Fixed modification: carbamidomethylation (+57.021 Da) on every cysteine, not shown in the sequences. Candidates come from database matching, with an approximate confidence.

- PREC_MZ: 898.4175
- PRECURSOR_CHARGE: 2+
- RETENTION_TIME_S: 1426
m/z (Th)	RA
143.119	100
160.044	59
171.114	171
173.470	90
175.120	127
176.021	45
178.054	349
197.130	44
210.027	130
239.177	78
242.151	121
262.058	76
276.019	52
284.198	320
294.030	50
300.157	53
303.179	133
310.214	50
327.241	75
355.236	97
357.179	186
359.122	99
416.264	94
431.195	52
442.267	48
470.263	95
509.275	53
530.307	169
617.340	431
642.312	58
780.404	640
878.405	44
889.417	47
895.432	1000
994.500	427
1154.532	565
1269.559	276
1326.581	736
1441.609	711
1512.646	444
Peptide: IGIADGDCVDYSNLQR 0.99
Calculated mass: 1794.8207 Da | Precursor mass error: -0.1 ppm | Bond coverage: 14 of 15 | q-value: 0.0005 | Protein's organism: Kuenenia stuttgartiensis | Precursor neutral mass: 1794.820 Da | Residues the ladder does not order: I1-G2
Annotation:
143.12	a2
171.11	b2
175.12	y1
242.15	int. LQ
284.20	b3
300.16	int. IAD
303.18	y2
327.24	a4
355.24	b4
357.18	int. GIAD
359.12	int. ADGD
416.26	y3
442.27	a5
470.26	b5
509.28	b6-H2O
530.31	y4
617.34	y5
642.31	b7
780.40	y6
878.41	y7-NH3
889.42	prec-H2O++
895.43	y7
994.50	y8
1154.53	y9
1269.56	y10
1326.58	y11
1441.61	y12
1512.65	y13

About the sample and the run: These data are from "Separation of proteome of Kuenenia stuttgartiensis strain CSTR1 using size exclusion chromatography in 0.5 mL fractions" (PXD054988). The material is from Candidatus Kuenenia stuttgartensis. French press lysis, SEC (Superdex 200, 100 mM ammonium bicarbonate), GAPDH internal standard, DTT/IAA, trypsin digestion, C18 desalting, nano-LC-MS/MS on Orbitrap Fusion, 60 min gradient. Sample conditions: run type: fraction series; strain: CSTR1; material: cell extract; extract: size exclusion fraction F17 (0.5 mL); fraction: F17. Digested with trypsin. The measurements used Orbitrap Fusion as the mass spectrometer and HCD for fragmentation.